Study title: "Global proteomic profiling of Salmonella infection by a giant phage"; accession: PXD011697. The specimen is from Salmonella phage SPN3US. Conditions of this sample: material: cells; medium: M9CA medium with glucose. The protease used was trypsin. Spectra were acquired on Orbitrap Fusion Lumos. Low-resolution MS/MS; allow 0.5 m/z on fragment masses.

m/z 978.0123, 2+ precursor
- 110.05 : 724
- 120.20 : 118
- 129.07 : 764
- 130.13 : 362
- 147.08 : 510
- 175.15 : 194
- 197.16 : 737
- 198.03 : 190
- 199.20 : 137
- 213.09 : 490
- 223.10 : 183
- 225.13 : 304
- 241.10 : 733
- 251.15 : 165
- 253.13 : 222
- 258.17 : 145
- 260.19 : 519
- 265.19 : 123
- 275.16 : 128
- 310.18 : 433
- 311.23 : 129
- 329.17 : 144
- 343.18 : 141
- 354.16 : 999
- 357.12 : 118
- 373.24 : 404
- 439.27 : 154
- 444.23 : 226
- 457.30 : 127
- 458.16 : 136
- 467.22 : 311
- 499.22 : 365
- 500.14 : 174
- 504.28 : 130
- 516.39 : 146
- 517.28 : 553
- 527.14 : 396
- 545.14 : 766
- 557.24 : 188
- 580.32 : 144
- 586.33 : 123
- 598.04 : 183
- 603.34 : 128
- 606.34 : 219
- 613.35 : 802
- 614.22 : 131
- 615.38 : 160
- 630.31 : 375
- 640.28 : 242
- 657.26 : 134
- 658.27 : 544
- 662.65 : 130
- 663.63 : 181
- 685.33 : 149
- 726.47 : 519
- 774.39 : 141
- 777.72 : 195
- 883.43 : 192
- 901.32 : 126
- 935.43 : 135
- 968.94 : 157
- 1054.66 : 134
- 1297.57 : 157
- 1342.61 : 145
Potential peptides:
#1 EYDHIKDVNDLPE[Methyl]LLK: 90%
Modifications: methylation on E13 | Molecular formula: C88H139N21O29 | Calculated monoisotopic mass: 1954.0048 Da | Error: +2.7 ppm | Share of listed intensity explained: 43% | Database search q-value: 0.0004 | Neutral mass: 1954.010 Da
Fragment matches:
110.05 immonium H
129.07 y1-H2O
147.08 y1
260.19 y2
265.19 a2
275.16 b2-H2O
373.24 y3
516.39 y4
527.14 b4-H2O
545.14 b4
613.35 y5
614.22 y5 iso1
615.38 b10²⁺
640.28 b5-H2O
658.27 b5
726.47 y6
774.39 y13²⁺
883.43 b7-H2O
901.32 b7
968.94 parent-H2O²⁺
1054.66 y9
1297.57 y11
1342.61 b11